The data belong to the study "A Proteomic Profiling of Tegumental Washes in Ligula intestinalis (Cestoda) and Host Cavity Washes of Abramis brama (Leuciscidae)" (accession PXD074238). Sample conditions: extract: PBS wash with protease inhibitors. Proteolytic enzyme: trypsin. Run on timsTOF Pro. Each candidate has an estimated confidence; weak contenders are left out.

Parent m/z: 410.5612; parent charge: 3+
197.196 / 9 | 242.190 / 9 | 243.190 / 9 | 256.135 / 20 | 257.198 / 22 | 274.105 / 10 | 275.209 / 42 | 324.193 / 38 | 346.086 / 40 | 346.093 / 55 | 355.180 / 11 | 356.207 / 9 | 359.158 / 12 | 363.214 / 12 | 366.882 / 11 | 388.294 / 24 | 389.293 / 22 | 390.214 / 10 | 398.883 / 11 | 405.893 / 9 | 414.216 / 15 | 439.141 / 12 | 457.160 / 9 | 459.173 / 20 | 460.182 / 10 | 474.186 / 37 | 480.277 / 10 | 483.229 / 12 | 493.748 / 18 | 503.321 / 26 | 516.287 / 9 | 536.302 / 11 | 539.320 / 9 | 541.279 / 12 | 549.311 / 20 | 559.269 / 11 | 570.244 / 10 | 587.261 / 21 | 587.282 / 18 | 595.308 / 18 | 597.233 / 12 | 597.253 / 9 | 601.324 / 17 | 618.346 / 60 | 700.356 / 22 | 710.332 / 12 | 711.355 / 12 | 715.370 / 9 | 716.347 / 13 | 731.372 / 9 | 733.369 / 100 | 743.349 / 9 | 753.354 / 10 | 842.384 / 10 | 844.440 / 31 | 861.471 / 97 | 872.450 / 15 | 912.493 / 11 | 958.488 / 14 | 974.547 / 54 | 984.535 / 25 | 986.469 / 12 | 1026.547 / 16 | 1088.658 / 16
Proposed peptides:
1. [+27.9949]-NLLKDDDIKK - fairly high, 85%
Theoretical neutral mass: 1228.6663 Da
Precursor error: -3.7 ppm
Intensity explained: 52%
Backbone bonds with an ion: 7 of 9
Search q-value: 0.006
Order not shown by the fragments: N1-L2
Interpreted peaks:
y2-H2O: 257.198
y2: 275.209
DDD internal: 346.086
b6-H2O 2+: 355.180
KDD internal: 359.158
y3: 388.294
DDDI internal: 459.173
KDDD internal: 474.186
b4-NH3: 480.277
y4: 503.321
b5-NH3: 595.308
y5-NH3: 601.324
y5: 618.346
b6-NH3: 710.332
y6-H2O: 715.370
y6-NH3: 716.347
y6: 733.369
b7: 842.384
y7-NH3: 844.440
y7: 861.471
y8: 974.547